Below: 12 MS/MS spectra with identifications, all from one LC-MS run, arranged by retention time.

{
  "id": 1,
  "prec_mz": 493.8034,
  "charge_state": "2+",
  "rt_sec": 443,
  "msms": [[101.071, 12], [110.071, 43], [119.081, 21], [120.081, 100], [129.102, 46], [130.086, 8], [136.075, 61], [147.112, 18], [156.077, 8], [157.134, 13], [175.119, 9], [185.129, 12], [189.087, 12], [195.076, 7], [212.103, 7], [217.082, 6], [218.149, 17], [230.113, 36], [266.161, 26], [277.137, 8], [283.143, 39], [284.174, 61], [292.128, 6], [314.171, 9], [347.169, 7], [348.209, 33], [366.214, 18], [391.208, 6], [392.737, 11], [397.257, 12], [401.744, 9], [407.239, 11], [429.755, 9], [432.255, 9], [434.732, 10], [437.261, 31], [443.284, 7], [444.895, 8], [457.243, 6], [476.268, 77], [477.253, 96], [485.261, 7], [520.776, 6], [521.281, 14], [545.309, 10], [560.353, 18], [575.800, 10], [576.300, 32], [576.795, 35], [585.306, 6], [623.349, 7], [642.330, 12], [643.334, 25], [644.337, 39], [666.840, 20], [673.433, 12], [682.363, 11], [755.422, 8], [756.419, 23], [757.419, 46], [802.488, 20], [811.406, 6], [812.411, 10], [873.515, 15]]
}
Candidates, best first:
1) IAEIKERK - probable
Modified residues: none
Formula: C43H79N13O13
Precursor error: +0.2 ppm
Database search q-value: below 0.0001
Order not shown by the fragments: E6-R7
Matched peaks: 129.10 (y1-H2O); 130.09 (y1-NH3); 147.11 (y1); 157.13 (a2); 185.13 (b2); 314.17 (b3); 392.74 (y6-H2O++); 401.74 (y6++); 432.26 (y3); 437.26 (y7++); 560.35 (y4); 673.43 (y5); 802.49 (y6); 873.52 (y7)

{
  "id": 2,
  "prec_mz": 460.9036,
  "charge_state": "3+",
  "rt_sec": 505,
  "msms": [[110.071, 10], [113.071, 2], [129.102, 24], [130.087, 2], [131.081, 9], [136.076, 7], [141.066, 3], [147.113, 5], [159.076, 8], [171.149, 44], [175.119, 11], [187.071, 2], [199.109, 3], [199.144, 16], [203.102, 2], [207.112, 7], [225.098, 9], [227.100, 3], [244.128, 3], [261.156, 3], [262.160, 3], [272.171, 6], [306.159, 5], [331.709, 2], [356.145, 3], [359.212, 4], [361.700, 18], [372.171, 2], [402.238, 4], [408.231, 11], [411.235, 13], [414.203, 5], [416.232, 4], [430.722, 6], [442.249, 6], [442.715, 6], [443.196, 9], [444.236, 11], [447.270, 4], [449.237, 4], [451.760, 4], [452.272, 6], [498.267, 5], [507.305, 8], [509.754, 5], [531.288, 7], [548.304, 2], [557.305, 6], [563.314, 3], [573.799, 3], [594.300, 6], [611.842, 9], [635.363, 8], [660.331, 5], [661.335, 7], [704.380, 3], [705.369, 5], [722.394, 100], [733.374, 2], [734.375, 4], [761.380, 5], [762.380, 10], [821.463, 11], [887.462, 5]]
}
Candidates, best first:
1) AYKMPNQVHHR - probable
Modified residues: none
Formula: C60H93N21O15S
Precursor error: +0.6 ppm
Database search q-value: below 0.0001
Order not shown by the fragments: A1-Y2, P5-Q7
Matched peaks: 110.07 (immonium H); 136.08 (immonium Y); 175.12 (y1); 207.11 (a2); 444.24 (y7++); 449.24 (y3); 509.75 (y8++); 531.29 (y4-NH3); 548.30 (y4); 573.80 (y9++); 887.46 (y7)
Apparently also in the isolation window: VVSQFRGK [z=2] - 147.11 (y1); 199.14 (b2); 507.31 (y4); 635.36 (y5); 722.39 (y6); 821.46 (y7)

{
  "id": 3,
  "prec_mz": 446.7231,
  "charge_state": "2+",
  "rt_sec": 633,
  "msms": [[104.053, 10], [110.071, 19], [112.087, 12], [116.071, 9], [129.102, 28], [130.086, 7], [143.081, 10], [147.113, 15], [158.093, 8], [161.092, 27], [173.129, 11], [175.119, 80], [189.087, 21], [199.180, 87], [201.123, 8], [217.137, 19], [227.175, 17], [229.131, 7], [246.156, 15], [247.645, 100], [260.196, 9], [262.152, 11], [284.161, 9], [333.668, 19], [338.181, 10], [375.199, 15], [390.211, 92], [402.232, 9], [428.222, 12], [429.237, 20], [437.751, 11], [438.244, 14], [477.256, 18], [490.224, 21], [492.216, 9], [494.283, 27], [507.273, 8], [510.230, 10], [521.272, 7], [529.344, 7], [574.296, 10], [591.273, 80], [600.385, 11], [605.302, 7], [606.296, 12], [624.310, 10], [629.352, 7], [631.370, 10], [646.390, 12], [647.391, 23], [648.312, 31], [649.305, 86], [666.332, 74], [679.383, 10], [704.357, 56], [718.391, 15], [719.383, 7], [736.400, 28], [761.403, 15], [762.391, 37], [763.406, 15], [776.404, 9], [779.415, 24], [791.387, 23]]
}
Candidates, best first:
1) TSLTDEAR - confident
Modified residues: none
Formula: C35H61N11O16
Precursor error: +2.1 ppm
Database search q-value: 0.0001
Order not shown by the fragments: none
Matched peaks: 112.09 (immonium R-NH3); 158.09 (y1-NH3); 161.09 (a2); 175.12 (y1); 189.09 (b2); 229.13 (y2-NH3); 246.16 (y2); 284.16 (b3-H2O); 375.20 (y3); 490.22 (y4); 591.27 (y5); 704.36 (y6); 791.39 (y7)
Apparently also in the isolation window: IIGDYRR [z=2] - 227.18 (b2); 494.28 (y3); 666.33 (y5); 718.39 (b6); 779.42 (y6)

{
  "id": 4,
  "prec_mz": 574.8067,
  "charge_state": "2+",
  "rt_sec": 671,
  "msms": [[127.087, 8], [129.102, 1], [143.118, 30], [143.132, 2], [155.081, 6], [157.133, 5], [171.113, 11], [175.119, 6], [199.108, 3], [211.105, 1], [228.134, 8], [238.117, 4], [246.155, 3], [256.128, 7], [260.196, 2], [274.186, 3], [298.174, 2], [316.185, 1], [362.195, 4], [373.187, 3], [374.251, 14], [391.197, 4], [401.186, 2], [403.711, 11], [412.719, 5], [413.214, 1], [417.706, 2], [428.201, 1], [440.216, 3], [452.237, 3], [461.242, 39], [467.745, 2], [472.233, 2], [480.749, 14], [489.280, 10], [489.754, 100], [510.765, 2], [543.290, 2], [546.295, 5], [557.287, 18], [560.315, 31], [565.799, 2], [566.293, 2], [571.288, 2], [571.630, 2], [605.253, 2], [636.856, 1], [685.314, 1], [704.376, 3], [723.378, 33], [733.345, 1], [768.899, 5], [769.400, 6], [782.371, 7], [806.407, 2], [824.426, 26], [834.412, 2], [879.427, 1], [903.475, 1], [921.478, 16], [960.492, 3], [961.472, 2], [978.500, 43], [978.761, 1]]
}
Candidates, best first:
1) GIGPTYADKAR - confident
Modified residues: none
Formula: C50H81N15O16
Precursor error: +0.2 ppm
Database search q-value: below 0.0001
Order not shown by the fragments: none
Matched peaks: 127.09 (int. GP-CO); 143.12 (a2); 155.08 (int. GP); 171.11 (b2); 175.12 (y1); 199.11 (int. PT); 228.13 (b3); 238.12 (int. GPT-H2O); 246.16 (y2); 256.13 (int. GPT); 362.20 (y6++); 374.25 (y3); 403.71 (y7-H2O++); 412.72 (y7++); 461.24 (y8++); 480.75 (y9-H2O++); 489.28 (y4); 489.75 (y9++); 543.29 (y5-NH3); 546.30 (y10++); 560.32 (y5); 565.80 (precursor-H2O++); 566.29 (precursor-NH3++); 571.29 (b6-H2O); 723.38 (y6); 806.41 (y7-H2O); 824.43 (y7); 903.48 (y8-H2O); 921.48 (y8); 960.49 (y9-H2O); 961.47 (y9-NH3); 978.50 (y9)

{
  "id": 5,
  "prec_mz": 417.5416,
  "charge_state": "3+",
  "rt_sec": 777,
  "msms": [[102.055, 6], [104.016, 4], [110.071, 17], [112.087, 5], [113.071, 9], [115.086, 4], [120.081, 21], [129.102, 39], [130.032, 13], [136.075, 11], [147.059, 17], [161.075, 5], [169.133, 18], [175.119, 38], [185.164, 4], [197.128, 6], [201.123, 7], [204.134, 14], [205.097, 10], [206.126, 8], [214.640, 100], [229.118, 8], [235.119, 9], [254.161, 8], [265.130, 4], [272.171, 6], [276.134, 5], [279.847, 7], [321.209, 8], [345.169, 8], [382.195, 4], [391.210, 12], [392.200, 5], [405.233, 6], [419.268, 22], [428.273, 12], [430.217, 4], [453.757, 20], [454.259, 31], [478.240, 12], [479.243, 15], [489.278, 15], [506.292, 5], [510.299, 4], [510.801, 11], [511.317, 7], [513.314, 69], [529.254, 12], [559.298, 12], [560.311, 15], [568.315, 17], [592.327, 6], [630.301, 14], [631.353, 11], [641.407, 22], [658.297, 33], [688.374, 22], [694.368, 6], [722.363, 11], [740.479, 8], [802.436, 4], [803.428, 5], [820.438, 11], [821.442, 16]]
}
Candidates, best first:
1) SRFPAYHMNK - probable
Modified residues: none
Formula: C56H83N17O14S
Precursor error: +0.3 ppm
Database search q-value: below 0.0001
Order not shown by the fragments: S1-F3, P4-A5, M8-K10
Matched peaks: 110.07 (immonium H); 112.09 (immonium R-NH3); 120.08 (immonium F); 129.10 (y1-H2O); 136.08 (immonium Y); 265.13 (y4++); 391.21 (b3); 392.20 (y3); 430.22 (b7++); 529.25 (y4); 559.30 (b5); 694.37 (a6); 722.36 (b6)

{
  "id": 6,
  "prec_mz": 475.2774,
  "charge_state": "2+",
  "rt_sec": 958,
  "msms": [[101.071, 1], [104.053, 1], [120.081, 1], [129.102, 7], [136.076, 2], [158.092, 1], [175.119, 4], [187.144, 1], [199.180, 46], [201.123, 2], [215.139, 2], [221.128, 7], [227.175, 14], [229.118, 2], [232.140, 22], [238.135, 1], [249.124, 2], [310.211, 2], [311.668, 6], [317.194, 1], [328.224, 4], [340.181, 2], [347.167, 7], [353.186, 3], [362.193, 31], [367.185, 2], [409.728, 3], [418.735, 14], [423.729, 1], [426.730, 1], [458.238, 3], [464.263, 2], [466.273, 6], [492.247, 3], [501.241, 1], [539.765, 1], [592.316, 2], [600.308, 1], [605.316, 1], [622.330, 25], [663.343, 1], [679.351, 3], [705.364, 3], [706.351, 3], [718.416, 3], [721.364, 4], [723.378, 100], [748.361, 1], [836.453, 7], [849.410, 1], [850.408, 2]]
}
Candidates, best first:
1) LITFKDGR - confident
Modified residues: none
Formula: C43H72N12O12
Precursor error: +1.0 ppm
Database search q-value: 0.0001
Order not shown by the fragments: none
Matched peaks: 120.08 (immonium F); 158.09 (y1-NH3); 175.12 (y1); 187.14 (int. IT-CO); 199.18 (a2); 215.14 (int. IT); 221.13 (int. TF-CO); 227.18 (b2); 232.14 (y2); 238.14 (y4++); 249.12 (int. TF); 310.21 (b3-H2O); 311.67 (y5++); 328.22 (b3); 347.17 (y3); 353.19 (y6-H2O++); 362.19 (y6++); 409.73 (y7-H2O++); 418.74 (y7++); 458.24 (y4-NH3); 466.27 (precursor-H2O++); 492.25 (int. TFKD); 622.33 (y5); 705.36 (y6-H2O); 706.35 (y6-NH3); 718.42 (b6); 723.38 (y6)

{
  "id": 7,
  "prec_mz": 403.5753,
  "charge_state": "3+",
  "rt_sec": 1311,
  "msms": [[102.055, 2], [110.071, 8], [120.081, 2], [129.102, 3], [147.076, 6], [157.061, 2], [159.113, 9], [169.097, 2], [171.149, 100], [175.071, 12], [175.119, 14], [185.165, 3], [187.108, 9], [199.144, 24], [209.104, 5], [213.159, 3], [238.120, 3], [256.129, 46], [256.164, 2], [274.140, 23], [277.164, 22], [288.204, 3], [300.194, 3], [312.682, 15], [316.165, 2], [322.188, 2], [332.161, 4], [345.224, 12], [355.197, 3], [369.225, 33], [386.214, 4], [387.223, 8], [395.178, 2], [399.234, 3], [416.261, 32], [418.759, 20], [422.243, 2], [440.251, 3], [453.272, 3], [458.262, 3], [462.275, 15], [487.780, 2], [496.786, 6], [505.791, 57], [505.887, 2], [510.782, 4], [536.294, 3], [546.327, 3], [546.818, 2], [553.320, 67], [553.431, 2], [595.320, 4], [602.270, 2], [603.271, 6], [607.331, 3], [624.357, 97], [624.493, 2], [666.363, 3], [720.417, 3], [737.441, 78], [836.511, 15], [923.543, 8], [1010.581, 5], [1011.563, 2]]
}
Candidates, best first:
1) VVSSVLAHAGLR - confident
Modified residues: none
Formula: C53H93N17O15
Precursor error: +0.3 ppm
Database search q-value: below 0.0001
Order not shown by the fragments: none
Matched peaks: 110.07 (immonium H); 147.08 (int. SS-CO); 157.06 (int. SS-H2O); 159.11 (int. VS-CO); 169.10 (int. VS-H2O); 171.15 (a2); 175.07 (int. SS); 175.12 (y1); 185.17 (int. VL-CO); 187.11 (int. VS); 199.14 (b2); 209.10 (int. AH); 213.16 (int. VL); 256.13 (int. VSS-H2O); 274.14 (int. VSS); 277.16 (y5++); 288.20 (y2); 300.19 (int. SVL); 312.68 (y6++); 322.19 (int. LAH); 345.22 (y3); 355.20 (b4-H2O); 369.23 (y7++); 387.22 (int. SSVL); 399.23 (y4-NH3); 416.26 (y4); 418.76 (y8++); 453.27 (y9-H2O++); 462.28 (y9++); 496.79 (y10-H2O++); 505.79 (y10++); 536.29 (y5-NH3); 553.32 (y5); 607.33 (y6-NH3); 624.36 (y6); 720.42 (y7-NH3); 737.44 (y7); 836.51 (y8); 923.54 (y9); 1010.58 (y10)

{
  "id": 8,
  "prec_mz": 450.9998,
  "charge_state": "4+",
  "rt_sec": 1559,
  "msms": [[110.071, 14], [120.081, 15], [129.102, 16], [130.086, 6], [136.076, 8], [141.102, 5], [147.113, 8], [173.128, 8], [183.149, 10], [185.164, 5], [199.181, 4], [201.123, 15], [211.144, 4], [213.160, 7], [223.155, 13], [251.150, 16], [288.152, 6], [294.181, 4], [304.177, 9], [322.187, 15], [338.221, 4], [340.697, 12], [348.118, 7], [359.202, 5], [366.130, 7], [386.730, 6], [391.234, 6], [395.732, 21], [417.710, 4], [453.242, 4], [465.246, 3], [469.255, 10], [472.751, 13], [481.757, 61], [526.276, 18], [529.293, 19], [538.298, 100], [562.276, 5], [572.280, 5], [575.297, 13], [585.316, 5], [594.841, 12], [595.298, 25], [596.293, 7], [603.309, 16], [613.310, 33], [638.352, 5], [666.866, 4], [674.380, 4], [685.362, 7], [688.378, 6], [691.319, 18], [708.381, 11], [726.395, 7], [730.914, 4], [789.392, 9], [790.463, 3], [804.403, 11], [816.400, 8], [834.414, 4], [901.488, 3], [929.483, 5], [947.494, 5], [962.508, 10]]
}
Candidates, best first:
1) HIAFGSILGDDRKPFK - confident
Modified residues: none
Formula: C83H129N23O22
Precursor error: +1.0 ppm
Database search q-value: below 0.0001
Order not shown by the fragments: H1-I2, R12-K13
Matched peaks: 110.07 (immonium H); 120.08 (immonium F); 129.10 (y1-H2O); 130.09 (y1-NH3); 147.11 (y1); 173.13 (int. SI-CO); 201.12 (int. SI); 223.16 (a2); 251.15 (b2); 294.18 (y2); 304.18 (b3-H2O); 322.19 (b3); 338.22 (y5++); 359.20 (y9+++); 386.73 (y6-H2O++); 391.23 (y3); 395.73 (y6++); 453.24 (y7++); 469.26 (b4); 472.75 (y8-H2O++); 481.76 (y8++); 526.28 (b5); 529.29 (y9-H2O++); 538.30 (y9++); 585.32 (a6); 594.84 (y10++); 595.30 (b6-H2O); 613.31 (b6); 638.35 (y11++); 666.87 (y12++); 708.38 (b7-H2O); 726.40 (b7); 790.46 (y6); 962.51 (y8)

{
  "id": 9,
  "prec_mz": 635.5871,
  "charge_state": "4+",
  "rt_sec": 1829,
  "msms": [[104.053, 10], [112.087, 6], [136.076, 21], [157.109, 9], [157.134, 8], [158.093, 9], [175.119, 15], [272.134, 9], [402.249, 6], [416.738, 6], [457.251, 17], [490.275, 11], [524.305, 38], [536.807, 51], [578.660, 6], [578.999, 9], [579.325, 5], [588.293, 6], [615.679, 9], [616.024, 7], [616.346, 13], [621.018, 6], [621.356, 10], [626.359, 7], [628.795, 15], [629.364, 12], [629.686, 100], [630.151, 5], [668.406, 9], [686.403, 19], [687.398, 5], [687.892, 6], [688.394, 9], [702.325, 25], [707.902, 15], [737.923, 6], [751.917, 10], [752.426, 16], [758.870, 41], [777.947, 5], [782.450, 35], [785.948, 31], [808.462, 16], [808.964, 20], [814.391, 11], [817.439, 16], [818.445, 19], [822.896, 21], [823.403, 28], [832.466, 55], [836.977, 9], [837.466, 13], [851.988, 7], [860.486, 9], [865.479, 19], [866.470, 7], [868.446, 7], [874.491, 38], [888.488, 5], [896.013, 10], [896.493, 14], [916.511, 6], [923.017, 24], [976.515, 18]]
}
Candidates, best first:
1) LRVIGENIQLFPRGGEGDMGGAPR - probable
Modified residues: none
Formula: C109H179N35O33S
Precursor error: +2.7 ppm
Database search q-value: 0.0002
Order not shown by the fragments: L1-E6, P12-D18, G20-P23
Matched peaks: 104.05 (immonium M); 112.09 (immonium R-NH3); 157.11 (y1-H2O); 158.09 (y1-NH3); 175.12 (y1); 457.25 (y5); 588.29 (y6); 628.80 (y13++); 668.41 (b6); 702.33 (y14++); 758.87 (y15++); 782.45 (b7); 814.39 (y16-NH3++); 822.90 (y16++); 823.40 (y16++ isotope); 976.52 (b18++)
Apparently also in the isolation window: RIGYPVMVRPSFVLGGR [z=3] - 490.28 (b4); 817.44 (b7); 832.47 (y8); 916.51 (b8)

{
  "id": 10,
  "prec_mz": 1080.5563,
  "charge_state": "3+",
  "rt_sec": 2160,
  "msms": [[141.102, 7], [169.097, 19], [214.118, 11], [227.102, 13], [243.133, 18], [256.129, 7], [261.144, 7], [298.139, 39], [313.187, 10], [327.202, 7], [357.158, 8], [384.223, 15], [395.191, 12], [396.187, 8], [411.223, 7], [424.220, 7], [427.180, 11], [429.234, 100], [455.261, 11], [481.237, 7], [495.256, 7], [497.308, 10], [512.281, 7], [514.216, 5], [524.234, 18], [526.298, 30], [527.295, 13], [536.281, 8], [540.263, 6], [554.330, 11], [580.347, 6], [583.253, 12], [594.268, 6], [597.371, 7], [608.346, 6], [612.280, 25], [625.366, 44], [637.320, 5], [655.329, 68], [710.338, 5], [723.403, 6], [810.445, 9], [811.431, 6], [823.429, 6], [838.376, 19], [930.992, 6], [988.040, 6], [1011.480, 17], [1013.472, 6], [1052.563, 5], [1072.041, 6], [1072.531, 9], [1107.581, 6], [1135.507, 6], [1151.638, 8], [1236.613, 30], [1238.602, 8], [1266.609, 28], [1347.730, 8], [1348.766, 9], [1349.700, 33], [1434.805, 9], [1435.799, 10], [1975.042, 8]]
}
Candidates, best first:
1) AAALQAVPAEKTPVSPAEEIPASPAGMPEPAEL - probable
Modified residues: none
Formula: C143H231N35O48S
Precursor error: +1.2 ppm
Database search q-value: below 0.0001
Order not shown by the fragments: P8-T12, P13-S15, P16-E19, P21-S23, P24-M27, P28-E29, P30-A31, E32-L33
Matched peaks: 141.10 (int. PA-CO); 169.10 (int. PA); 214.12 (b3); 227.10 (int. PE); 243.13 (y2-H2O); 256.13 (int. SPA); 261.14 (y2); 298.14 (int. PAE); 313.19 (int. ALQ); 327.20 (b4); 357.16 (int. PAGM); 384.22 (int. AALQ); 395.19 (int. PEPA); 411.22 (y4-H2O); 424.22 (int. PASPA); 427.18 (int. PAEE); 429.23 (y4); 455.26 (b5); 481.24 (int. PASPAG); 524.23 (int. PEPAE); 526.30 (b6); 540.26 (y5-H2O); 583.25 (int. PAGMPE); 597.37 (a7); 608.35 (b7-NH3); 625.37 (b7); 637.32 (y6-H2O); 655.33 (y6); 930.99 (b19++); 1011.48 (y10); 1151.64 (b12); 1266.61 (y13); 1434.81 (b15); 1435.80 (b15 isotope)

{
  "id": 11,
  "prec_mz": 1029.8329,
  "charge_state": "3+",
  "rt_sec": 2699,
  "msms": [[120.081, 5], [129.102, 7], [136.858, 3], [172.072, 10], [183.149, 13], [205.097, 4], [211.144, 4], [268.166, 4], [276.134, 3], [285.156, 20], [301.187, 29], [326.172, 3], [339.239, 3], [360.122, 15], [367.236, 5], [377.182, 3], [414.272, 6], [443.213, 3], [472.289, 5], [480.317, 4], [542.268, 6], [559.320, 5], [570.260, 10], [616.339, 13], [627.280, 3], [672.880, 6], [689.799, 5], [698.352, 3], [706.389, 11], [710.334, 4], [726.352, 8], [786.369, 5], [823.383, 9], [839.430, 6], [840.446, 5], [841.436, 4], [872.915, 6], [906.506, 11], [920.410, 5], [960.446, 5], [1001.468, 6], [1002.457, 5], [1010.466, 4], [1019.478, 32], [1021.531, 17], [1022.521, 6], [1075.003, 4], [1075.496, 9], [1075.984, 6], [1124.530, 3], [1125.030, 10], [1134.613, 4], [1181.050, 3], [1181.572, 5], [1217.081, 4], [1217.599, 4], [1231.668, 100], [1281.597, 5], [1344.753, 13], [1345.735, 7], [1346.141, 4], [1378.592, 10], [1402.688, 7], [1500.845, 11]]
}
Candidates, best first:
1) NGIIEEALVETSGCSGMTHSAAMAAEILPGK - probable
Modified residues: none
Formula: C129H215N35O46S3
Precursor error: +1.5 ppm
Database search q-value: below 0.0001
Order not shown by the fragments: N1-G2, I4-L8, V9-E10, T11-I27, P29-K31
Matched peaks: 129.10 (y1-H2O); 172.07 (b2); 285.16 (b3); 301.19 (y3); 414.27 (y4); 710.33 (b7-NH3); 840.45 (b8); 1001.47 (y21-H2O++); 1010.47 (y21++); 1124.53 (y23++)

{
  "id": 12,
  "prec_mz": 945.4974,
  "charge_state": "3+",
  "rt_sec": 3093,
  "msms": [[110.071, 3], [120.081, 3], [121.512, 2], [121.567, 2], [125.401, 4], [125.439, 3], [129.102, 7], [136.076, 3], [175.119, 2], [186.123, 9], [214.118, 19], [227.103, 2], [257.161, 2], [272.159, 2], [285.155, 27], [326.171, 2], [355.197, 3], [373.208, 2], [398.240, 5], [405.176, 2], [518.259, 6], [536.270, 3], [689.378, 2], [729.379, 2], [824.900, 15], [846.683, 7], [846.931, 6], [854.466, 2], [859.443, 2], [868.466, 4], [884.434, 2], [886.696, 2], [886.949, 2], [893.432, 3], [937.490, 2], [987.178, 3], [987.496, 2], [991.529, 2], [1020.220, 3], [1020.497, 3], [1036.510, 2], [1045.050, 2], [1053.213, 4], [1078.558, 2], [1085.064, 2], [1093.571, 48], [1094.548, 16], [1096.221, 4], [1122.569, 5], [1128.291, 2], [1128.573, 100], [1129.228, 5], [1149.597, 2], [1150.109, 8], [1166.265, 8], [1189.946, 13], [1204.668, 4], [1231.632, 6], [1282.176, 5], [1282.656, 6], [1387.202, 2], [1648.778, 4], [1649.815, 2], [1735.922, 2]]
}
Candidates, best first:
1) SAITYIPNTAETAYYGLLEGLRVYR - probable
Modified residues: none
Formula: C130H200N32O39
Precursor error: +1.9 ppm
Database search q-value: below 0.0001
Order not shown by the fragments: S1-I3, N8-T9, A10-Y24
Matched peaks: 136.08 (immonium Y); 175.12 (y1); 272.16 (b3); 355.20 (b4-H2O); 373.21 (b4); 518.26 (b5-H2O); 536.27 (b5); 937.49 (y16++); 1036.51 (y18-NH3++); 1045.05 (y18++); 1085.06 (y19-NH3++); 1093.57 (y19++); 1150.11 (y20++); 1231.63 (y21++); 1282.18 (y22++)
Apparently also in the isolation window: NVAIPEVVADYIGRLVNATHPGESEASGGVKYGASPR [z=4] - 214.12 (b2); 285.16 (b3); 398.24 (b4); 991.53 (y10); 1078.56 (y11); 1149.60 (y12)

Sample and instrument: The biological source of the sample is Akkermansia muciniphila ATCC BAA-835. Experimental condition: strain: MucT (ATCC BAA-835); material: cells; medium: basal medium; treatment: vehicle control; time: 12 h. Protease: trypsin. Precursors were fragmented using HCD; instrument: Orbitrap Exploris 480.